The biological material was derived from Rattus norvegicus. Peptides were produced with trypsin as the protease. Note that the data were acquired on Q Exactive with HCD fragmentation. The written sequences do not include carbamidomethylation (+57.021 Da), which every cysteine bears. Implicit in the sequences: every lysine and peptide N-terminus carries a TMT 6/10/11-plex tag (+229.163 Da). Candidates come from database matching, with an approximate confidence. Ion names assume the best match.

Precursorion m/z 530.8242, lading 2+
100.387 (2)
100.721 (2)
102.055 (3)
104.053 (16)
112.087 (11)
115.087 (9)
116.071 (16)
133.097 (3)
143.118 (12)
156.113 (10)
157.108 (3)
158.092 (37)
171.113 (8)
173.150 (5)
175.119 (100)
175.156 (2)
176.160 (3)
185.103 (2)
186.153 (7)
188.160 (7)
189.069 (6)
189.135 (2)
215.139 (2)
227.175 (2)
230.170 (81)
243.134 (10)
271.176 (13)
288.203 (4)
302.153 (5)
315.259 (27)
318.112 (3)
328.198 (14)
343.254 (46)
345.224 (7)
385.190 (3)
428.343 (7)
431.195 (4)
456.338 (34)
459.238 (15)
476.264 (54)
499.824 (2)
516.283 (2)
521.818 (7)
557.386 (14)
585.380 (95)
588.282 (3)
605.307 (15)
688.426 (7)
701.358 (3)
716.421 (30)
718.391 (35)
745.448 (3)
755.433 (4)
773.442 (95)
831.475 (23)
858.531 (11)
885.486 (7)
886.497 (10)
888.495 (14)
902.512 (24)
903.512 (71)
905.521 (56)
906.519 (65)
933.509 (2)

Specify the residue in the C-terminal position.
R, that is, arginine.

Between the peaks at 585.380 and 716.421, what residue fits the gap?
The step is 131.041; methionine (M) has residue mass 131.040 and matches it.

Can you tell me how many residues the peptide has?
7 residues long.

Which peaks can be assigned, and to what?
ion	m/z
imm. E	102.055
imm. M	104.053
imm. R-NH3	112.087
int. GL-CO	143.118
y1-H2O	157.108
y1-NH3	158.092
int. GL	171.113
y1	175.119
int. MG	189.069
int. LE-CO	215.139
whole tag	230.170
int. LE	243.134
y2-NH3	271.176
y2	288.203
int. MGL	302.153
a1	315.259
int. EMG	318.112
y3-NH3	328.198
b1	343.254
y3	345.224
a2	428.343
int. LEMG	431.195
b2	456.338
y4-NH3	459.238
y4	476.264
p-H2O++	521.818
a3	557.386
b3	585.380
y5-NH3	588.282
y5	605.307
a4	688.426
y6-NH3	701.358
b4	716.421
y6	718.391
a5	745.448
b5-H2O	755.433
b5	773.442

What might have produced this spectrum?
{"LLEMGLR": "99%"}

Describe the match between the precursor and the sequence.
Taking 530.8229 as the calculated m/z, the error equals +2.4 ppm.

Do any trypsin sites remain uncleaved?
It has none.

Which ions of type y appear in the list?
y1, y2, y3, y4, y5 and y6.

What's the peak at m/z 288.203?
m/z 288.203 represents y2, namely the last 2 residues (LR), charge 1+.